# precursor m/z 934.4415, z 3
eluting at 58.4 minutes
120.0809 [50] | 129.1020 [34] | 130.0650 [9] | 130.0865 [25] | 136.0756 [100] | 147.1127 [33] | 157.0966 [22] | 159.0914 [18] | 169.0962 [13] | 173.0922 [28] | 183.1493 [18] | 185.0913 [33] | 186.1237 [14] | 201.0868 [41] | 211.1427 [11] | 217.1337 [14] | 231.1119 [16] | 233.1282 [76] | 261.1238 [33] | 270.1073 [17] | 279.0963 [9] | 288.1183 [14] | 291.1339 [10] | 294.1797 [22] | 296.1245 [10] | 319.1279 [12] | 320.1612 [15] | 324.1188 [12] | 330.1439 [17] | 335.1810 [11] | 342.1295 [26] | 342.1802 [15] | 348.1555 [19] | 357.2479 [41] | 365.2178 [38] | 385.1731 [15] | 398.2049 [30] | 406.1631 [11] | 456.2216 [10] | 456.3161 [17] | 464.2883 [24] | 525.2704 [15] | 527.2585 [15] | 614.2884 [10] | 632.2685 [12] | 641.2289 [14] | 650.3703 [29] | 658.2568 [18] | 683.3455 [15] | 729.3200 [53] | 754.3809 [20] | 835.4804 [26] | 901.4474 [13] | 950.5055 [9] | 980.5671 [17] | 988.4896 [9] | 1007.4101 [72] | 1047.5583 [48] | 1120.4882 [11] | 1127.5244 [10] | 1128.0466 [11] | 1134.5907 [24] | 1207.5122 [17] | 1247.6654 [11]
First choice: AESPYPPFGGASDYDLSPDGKWVAFK [firm, 99%]
Modified residues: none
Chemical formula: C131H181N29O40
Explained intensity: 64%
Bond coverage: 13 of 25
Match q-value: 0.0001
Observed mass: 2800.303 Da
Ions assigned:
  136.0756 Y immonium
  233.1282 internal-PY-CO
  120.0809 F immonium
  1047.5583 y9
  201.0868 b2
  365.2178 y3
  129.1020 y1-H2O
  147.1127 y1
  261.1238 internal-PY
  185.0913 internal-SP
  398.2049 internal-PDGK
  650.3703 y5
  173.0922 a2
  835.4804 y7
  130.0865 y1-NH3
  1134.5907 y10
  464.2883 y4
  294.1797 y2
  157.0966 internal-SP-CO
  754.3809 y13-H2O²⁺
  348.1555 internal-SPY
  159.0914 W immonium
  330.1439 internal-SPY-H2O
  270.1073 b3-H2O
  385.1731 b4
  527.2585 internal-PPFGGA
  683.3455 internal-PDGKWV
  342.1802 internal-PPF
  288.1183 b3
  186.1237 internal-GK
  1247.6654 y11
  456.2216 internal-PPFGG
  950.5055 y8
  279.0963 internal-DY

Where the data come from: The sample: material: conidial surface peptides (trypsin shaving); medium: potato dextrose agar. Digested with trypsin. Which instrument? Q Exactive HF.